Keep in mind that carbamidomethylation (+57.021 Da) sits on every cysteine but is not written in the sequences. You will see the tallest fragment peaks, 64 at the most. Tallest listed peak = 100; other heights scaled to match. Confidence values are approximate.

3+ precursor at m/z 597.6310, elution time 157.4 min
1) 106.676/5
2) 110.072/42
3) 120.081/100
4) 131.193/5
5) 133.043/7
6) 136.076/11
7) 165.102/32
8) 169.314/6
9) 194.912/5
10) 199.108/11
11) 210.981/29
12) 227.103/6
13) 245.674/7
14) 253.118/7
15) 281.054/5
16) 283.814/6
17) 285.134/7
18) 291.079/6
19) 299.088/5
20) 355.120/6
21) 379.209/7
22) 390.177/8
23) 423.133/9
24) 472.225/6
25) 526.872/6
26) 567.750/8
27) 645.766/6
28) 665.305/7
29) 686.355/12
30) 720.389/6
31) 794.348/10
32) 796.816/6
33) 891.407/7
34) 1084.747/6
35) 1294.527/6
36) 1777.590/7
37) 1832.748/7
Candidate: TPTCLLLTPEGAFHSF
Estimated probability: 90%
Other contenders: none
Chemical formula: C82H123N19O24S
Monoisotopic mass: 1789.8709 Da
Precursor mass error: +0.1 ppm
Source protein: Heat shock 70 kDa protein 12B (HSPA12B, Q96MM6)
Position in protein: 103-118
Measured neutral mass: 1789.871 Da
Peaks accounted for: 120.081 = immonium F | 110.072 = immonium H | 686.355 = b6 | 199.108 = b2 | 794.348 = y7 | 390.177 = y3 | 891.407 = y8 | 253.118 = y2 | 665.305 = y6 | 285.134 = int FH | 133.043 = immonium C(cam) | 472.225 = int PTCL | 227.103 = int PE

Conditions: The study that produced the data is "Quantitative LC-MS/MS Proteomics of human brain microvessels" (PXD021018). Taxon: Homo sapiens. Sample conditions: material: brain microvessels; extract: tryptic peptides (FASP). The digestion used trypsin. Recorded with HCD fragmentation (instrument: Q Exactive HF).